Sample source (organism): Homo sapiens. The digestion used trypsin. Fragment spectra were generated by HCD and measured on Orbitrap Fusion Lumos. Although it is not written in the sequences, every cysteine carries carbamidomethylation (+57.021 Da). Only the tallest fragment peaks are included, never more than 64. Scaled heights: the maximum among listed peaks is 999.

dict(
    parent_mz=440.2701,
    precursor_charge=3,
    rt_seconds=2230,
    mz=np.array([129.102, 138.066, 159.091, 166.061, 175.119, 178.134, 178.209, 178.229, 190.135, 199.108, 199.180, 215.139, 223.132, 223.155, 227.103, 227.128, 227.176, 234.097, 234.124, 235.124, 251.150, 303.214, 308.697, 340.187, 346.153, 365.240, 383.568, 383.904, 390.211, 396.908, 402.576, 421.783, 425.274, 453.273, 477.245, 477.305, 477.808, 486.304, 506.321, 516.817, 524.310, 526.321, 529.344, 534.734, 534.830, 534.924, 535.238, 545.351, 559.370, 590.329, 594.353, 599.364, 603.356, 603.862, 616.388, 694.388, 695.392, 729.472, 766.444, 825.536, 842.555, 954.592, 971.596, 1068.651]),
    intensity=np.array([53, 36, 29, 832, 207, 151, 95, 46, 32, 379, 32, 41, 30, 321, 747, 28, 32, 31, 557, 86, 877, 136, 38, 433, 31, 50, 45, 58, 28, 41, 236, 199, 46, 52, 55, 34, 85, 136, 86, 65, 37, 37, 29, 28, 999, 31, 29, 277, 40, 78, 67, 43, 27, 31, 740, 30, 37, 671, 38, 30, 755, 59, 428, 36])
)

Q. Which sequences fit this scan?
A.
* IHPELLAK(gg)KR | 98%

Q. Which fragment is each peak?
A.
175.119	y1
303.214	y2
545.351	y3
616.388	y4
308.697	y4^2+
729.472	y5
365.240	y5^2+
842.555	y6
421.783	y6^2+
971.596	y7
486.304	y7^2+
1068.651	y8
534.830	y8^2+
603.356	y9^2+
402.576	y9^3+
251.150	b2
477.245	b4
590.329	b5
599.364	y4-NH3
825.536	y6-NH3
526.321	y8-NH3^2+
594.353	y9-H2O^2+
223.155	a2
199.108	internal PE-CO
199.180	internal LL-CO
227.103	internal PE
227.176	internal LL
340.187	internal PEL
453.273	internal PELL
524.310	internal PELLA
766.444	internal PELLAK(gg)
603.862	y9^2+ isotope